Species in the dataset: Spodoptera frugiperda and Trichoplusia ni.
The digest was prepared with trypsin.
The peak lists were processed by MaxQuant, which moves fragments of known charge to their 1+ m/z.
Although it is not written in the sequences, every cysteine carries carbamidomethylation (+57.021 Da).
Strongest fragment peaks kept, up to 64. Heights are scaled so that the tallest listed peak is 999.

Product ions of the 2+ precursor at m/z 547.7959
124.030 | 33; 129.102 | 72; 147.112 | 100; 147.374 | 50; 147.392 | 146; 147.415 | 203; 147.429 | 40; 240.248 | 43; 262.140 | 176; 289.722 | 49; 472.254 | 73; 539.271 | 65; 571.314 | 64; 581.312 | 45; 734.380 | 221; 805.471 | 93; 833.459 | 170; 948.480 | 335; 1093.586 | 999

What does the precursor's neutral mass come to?
1093.577 Da, which is the difference m/z − 1.00728 multiplied by 2.

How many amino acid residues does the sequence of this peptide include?
Residue count: 9.

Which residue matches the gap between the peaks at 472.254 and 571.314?
Gap 99.060: valine (V), residue mass 99.068.

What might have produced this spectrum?
VRTDVYVDK - 99%

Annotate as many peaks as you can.
129.10 y1-H2O | 147.11 y1 | 262.14 y2 | 472.25 b4 | 571.31 b5 | 734.38 b6 | 833.46 b7 | 948.48 b8

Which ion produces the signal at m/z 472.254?
m/z 472.254 is b4: the first 4 residues (VRTD), charge 1+.

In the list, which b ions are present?
b4, b5, b6, b7 and b8.

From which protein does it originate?
Titin isoform X1 (LOC113495447, A0A7E5VNR1, Trichoplusia ni), residues 961 to 969.

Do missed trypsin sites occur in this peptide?
The chain stayed uncut after R2, which makes 1.